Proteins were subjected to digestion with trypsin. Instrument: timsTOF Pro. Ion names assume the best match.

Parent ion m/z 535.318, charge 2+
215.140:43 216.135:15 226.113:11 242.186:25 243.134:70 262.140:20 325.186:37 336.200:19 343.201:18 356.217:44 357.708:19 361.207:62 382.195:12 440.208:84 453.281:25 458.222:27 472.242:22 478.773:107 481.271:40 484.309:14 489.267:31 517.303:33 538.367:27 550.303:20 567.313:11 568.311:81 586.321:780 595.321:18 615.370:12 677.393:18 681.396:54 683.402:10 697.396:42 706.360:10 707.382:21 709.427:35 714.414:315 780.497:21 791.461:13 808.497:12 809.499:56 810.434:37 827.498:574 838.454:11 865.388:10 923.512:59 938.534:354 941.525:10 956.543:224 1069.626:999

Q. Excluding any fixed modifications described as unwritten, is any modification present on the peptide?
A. None to report.

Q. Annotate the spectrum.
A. 1069.626 is precursor | 586.321 is y5 | 827.498 is y7 | 938.534 is y8-H2O | 714.414 is y6 | 956.543 is y8 | 478.773 is y8^2 | 568.311 is y5-H2O | 243.134 is b2 | 361.207 is y3 | 923.512 is b8 | 809.499 is y7-H2O | 356.217 is b3 | 215.140 is a2 | 697.396 is y6-NH3 | 325.186 is int(PQV) | 709.427 is b6 | 489.267 is y4 | 453.281 is int(KPQV) | 242.186 is int(IK) | 472.242 is y4-NH3 | 780.497 is a7 | 262.140 is y2 | 357.708 is y6^2 | 343.201 is y3-H2O | 484.309 is b4 | 791.461 is b7-NH3 | 808.497 is b7

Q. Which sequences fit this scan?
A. IEIKPQVDK
Confidence: very strong

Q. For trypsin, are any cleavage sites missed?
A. None present.

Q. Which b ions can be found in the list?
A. b2, b3, b4, b6, b7 and b8.